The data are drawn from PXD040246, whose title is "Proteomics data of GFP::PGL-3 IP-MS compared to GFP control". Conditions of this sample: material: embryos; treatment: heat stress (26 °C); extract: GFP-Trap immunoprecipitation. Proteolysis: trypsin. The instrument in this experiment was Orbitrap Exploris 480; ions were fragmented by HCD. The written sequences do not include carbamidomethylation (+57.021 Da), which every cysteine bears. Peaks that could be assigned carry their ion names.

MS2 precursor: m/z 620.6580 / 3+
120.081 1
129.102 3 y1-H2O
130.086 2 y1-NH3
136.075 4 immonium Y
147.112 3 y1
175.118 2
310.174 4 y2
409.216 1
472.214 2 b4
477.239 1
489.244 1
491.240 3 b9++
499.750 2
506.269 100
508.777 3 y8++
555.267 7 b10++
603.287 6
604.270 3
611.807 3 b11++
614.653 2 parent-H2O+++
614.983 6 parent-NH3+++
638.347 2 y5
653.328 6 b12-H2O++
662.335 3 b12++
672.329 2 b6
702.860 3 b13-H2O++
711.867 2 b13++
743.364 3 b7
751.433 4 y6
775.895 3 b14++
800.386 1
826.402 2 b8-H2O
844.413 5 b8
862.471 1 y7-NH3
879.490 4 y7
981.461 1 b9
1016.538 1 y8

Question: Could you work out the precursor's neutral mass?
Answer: 1858.952 Da, which is the difference m/z − 1.00728 multiplied by 3.

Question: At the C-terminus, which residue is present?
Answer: K (lysine).

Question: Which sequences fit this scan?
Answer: RAEDSLATHQLTVQYK
Match confidence: 99%

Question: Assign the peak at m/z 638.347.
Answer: m/z 638.347 is due to y5, that is, the last 5 residues (TVQYK), charge 1+.